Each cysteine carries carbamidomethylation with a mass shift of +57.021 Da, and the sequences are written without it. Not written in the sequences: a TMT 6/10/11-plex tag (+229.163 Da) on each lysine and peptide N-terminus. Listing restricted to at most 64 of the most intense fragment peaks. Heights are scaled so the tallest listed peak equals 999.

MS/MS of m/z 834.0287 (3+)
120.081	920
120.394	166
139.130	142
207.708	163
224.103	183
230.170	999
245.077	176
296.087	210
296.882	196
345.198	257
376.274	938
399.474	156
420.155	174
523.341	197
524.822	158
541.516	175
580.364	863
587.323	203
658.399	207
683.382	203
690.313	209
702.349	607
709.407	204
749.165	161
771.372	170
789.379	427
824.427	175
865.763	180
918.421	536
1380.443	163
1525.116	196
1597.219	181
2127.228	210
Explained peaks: 376.274: y1; 523.341: y2; 580.364: y3; 709.407: y4; 824.427: y5; 587.323: b3; 702.349: b4; 789.379: b5; 918.421: b6; 771.372: b5-18; 245.077: int. ED; 120.081: F immonium; 230.170: tag ion
Proposed peptide: LEDDSEES[+79.9663]DAEFDEGFK (prob. 99%)
Modifications: phosphorylation on S8
Chemical formula: C98[13C]8H157N20[15N]2O45P
Mass error: +0.9 ppm
Intensity explained: 63%
Backbone bonds with an ion: 9 of 16
Source protein: DNA excision repair protein ERCC-6 (ERCC6, Q03468)
Taxon: Homo sapiens
Precursor neutral mass: 2499.064 Da
Order not shown by the fragments: L1-D3, E7-F12

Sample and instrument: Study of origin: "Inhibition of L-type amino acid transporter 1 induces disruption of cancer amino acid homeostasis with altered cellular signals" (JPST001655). This sample is of Homo sapiens origin. Sample details: material: biliary tract cancer cells; strain: KKU-100; time: 30 min; extract: Fe(III)-IMAC phosphopeptide enrichment. Digestion protease: trypsin. Instrument: Q Exactive.